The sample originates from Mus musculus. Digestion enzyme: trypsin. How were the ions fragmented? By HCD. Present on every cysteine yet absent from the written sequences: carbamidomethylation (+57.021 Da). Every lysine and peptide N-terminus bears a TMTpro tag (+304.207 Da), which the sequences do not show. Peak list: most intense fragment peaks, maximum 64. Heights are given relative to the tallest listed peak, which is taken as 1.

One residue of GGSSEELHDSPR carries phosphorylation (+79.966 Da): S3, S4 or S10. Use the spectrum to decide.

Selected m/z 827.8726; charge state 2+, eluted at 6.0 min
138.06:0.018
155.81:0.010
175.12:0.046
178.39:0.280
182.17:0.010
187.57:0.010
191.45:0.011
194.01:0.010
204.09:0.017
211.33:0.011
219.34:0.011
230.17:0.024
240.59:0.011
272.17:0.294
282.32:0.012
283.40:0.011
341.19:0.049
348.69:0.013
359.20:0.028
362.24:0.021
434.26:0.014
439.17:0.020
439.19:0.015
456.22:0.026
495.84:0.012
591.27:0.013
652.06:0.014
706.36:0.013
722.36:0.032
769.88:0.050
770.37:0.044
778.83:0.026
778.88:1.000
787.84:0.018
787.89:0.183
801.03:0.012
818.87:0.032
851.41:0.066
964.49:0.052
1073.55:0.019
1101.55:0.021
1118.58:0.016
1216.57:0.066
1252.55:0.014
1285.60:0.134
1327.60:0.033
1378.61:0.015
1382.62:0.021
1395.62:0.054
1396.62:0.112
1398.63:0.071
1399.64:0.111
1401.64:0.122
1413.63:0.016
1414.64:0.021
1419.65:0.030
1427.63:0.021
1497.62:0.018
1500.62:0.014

The ions b6 at 851.41, b7 at 964.49 and b9 at 1216.57 fit S10 and not S4. Judged by b6 at 851.41, b7 at 964.49 and b9 at 1216.57, the fit is to S10 and not to S3. Localized to S10: GGSSEELHDS(ph)PR.

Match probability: 99%
Peak annotations:
175.12 y1
272.17 y2
341.19 y3-H3PO4
362.24 b1
439.17 y3
456.22 y4-H3PO4
706.36 y6-H3PO4
722.36 b5
778.88 p-H3PO4++
818.87 p-H2O++
851.41 b6
964.49 b7
1073.55 a8
1101.55 b8
1216.57 b9
1285.60 b10-H3PO4